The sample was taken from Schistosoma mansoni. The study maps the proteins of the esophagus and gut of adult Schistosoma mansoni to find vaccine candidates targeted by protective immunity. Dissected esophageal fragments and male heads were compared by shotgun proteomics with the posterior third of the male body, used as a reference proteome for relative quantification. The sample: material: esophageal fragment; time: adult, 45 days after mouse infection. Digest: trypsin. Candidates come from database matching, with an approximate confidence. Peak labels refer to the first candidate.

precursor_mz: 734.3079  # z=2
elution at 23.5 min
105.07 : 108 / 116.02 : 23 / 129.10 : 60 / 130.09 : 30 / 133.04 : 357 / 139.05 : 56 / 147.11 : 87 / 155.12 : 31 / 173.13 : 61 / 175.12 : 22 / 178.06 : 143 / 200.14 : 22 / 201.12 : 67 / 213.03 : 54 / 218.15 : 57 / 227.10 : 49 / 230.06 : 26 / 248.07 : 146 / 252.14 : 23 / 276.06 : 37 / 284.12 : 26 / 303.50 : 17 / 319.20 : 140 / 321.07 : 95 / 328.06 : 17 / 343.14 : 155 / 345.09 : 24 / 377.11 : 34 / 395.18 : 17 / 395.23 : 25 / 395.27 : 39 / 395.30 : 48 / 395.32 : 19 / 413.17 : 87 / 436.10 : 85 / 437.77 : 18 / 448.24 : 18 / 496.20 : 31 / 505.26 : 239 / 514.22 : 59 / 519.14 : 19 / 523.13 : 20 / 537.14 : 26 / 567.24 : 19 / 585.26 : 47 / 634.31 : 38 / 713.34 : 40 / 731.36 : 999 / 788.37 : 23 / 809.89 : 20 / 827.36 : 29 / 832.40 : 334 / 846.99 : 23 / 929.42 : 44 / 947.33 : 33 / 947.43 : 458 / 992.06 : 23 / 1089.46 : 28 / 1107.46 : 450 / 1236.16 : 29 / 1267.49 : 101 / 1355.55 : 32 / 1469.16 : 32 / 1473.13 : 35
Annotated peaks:
- y1 +K, 147.11
- y2 +A, 218.15
- y3 +T, 319.20
- y4 +E, 448.24
- y5 +G, 505.26
- y6 +E, 634.31
- y7 +P, 731.36
- y8 +T, 832.40
- y9 +D, 947.43
- y10 +C[+57.0215], 1107.46
- y11 +C[+57.0215], 1267.49
- b2 +LS, 201.12
- y1-18, 129.10
- y1-17, 130.09
- y2-18, 200.14
- y7-18, 713.34
- y9-18, 929.42
- y10-18, 1089.46
- b3-18, 343.14
- a2, 173.13
- PE internal, 227.10
- SC[+57.0215]-18 internal, 230.06
- SC[+57.0215] internal, 248.07
- C[+57.0215]D internal, 276.06
- PEG internal, 284.12
- C[+57.0215]C[+57.0215] internal, 321.07
- C[+57.0215]DT internal, 377.11
- PEGE internal, 413.17
- C[+57.0215]C[+57.0215]D internal, 436.10
- PEGET internal, 514.22
- SC[+57.0215]C[+57.0215]D internal, 523.13
- C[+57.0215]C[+57.0215]DT internal, 537.14
- PEGETA internal, 585.26
- imm C(cam), 133.04
Possible peptides: {"LSC[+57.0215]C[+57.0215]DTPEGETAK": "99%"}
Calculated monoisotopic mass: 1466.6017 Da
Share of listed intensity explained: 81%
Neutral mass: 1466.601 Da